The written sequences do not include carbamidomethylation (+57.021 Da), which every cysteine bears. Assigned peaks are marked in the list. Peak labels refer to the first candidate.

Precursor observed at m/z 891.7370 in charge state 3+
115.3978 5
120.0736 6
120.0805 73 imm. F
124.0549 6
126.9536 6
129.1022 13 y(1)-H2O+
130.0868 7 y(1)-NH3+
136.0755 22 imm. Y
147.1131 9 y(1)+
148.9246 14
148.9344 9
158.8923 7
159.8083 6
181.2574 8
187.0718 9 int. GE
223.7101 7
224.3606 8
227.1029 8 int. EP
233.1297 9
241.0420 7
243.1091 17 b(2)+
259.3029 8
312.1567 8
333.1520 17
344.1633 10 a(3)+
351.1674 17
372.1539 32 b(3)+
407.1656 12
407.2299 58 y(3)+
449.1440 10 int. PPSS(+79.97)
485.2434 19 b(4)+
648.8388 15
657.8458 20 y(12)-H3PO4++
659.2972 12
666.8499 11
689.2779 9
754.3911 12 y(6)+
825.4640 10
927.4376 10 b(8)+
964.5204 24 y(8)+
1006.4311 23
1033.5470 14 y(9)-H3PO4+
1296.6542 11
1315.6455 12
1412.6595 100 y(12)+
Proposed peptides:
* NQEIQQGEDAFPPSS(+79.97)PLFAEPYK with an M+1 precursor [fairly confident, 85%]
* NQEIQQGEDAFPPS(+79.97)SPLFAEPYK with an M+1 precursor [doubtful, 5%]
These differ only in where the modification sits.
Modifications: phosphorylation on S15
Matched intensity: 64%
Stretches of unproven order: N1-Q2, Q5-E8, D9-F11, P12-S15, P16-L17, F18-E20, P21-Y22

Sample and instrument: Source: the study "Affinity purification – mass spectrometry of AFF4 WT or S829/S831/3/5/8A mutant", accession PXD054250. Sample species: Homo sapiens. Sample conditions: strain: HEK293T; material: cells; treatment: insulin; dose: 100 nM; time: 30 min; extract: anti-FLAG immunoprecipitation. The digest was prepared with trypsin. Note that the instrument was Orbitrap Fusion Lumos. Fragment m/z values are singly charged equivalents where a charge could be assigned, and as recorded otherwise.